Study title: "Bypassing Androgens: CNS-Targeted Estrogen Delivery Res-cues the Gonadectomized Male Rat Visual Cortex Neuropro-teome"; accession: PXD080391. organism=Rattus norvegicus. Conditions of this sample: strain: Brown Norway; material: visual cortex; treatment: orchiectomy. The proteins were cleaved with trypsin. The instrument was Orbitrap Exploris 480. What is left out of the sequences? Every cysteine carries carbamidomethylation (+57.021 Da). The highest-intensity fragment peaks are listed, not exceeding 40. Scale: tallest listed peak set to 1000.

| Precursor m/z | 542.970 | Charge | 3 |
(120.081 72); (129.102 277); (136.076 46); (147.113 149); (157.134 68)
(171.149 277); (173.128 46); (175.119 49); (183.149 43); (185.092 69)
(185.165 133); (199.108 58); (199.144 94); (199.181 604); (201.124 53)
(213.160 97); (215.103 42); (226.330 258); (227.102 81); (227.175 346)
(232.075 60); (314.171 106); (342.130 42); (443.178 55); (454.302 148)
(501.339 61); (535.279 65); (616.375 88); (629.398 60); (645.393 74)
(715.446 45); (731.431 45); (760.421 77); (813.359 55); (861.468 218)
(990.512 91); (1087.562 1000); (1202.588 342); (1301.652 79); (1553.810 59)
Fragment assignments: 147.113 y1 +K; 645.393 y5; 760.421 y6 +D; 861.468 y7 +T; 990.512 y8 +E; 1087.562 y9 +P; 1202.588 y10 +D; 1301.652 y11 +V; 227.175 b2 +LL; 129.102 y1-H2O; 535.279 y9-H2O^2; 199.181 a2; 171.149 int VV-CO; 185.165 int LV-CO; 199.108 int PE-CO; 199.144 int VV; 213.160 int LV; 215.103 int VD; 227.102 int PE; 314.171 int VVD; 342.130 int DPE; 443.178 int DPET
Rank 1: LLVVDPETDEQLKK
Match confidence: 0.99
Molecular formula: C72H123N17O25
Calculated mass: 1625.8876 Da
Explained intensity: 76%
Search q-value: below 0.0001
From protein: Na(+)/H(+) exchange regulatory cofactor NHE-RF1 (Nherf1, Q9JJ19)
Position in protein: 88-101
Order not shown by the fragments: E10-K13